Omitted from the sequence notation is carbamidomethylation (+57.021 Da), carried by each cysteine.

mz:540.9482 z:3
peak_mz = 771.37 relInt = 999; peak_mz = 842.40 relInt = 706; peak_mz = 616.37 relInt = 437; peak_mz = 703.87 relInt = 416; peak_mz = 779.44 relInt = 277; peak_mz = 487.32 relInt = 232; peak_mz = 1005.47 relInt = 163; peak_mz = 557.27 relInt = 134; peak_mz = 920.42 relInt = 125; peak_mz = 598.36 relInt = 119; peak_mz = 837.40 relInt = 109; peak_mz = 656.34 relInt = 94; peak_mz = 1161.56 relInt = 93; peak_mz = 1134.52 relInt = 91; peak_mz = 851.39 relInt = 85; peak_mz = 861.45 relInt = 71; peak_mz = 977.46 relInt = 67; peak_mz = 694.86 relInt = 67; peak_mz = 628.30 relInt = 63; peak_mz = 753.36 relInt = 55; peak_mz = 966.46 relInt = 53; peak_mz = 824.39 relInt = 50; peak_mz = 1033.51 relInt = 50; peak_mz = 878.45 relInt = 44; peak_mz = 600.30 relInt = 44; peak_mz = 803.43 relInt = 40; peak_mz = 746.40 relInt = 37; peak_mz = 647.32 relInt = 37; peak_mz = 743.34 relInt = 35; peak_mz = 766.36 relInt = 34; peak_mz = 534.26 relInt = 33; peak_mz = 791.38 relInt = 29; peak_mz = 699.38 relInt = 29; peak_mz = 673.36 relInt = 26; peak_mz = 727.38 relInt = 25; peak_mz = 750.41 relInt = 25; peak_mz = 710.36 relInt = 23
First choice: DVLRGDDAYELQVK (prob. 0.99)
PTMs: none | Elemental formula: C70H113N19O25 | Monoisotopic mass: 1619.8155 Da | Error: +4.5 ppm | Intensity explained: 75% | Bonds covered: 7 of 13 | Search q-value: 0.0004 | Observed mass: 1619.823 Da
Peak assignments: 487.32 y4, 616.37 y5, 779.44 y6, 647.32 y11++, 703.87 y12++, 656.34 b6, 771.37 b7, 842.40 b8, 1005.47 b9, 1134.52 b10, 598.36 y5-H2O, 694.86 y12-H2O++, 753.36 b7-H2O, 824.39 b8-H2O, 534.26 internal-YELQ

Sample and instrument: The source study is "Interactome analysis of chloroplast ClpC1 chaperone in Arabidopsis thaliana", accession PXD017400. The material is from Arabidopsis thaliana. Experimental condition: material: rosette leaf, StrepTactin affinity eluate. Protease used: trypsin. Instrument = Q Exactive.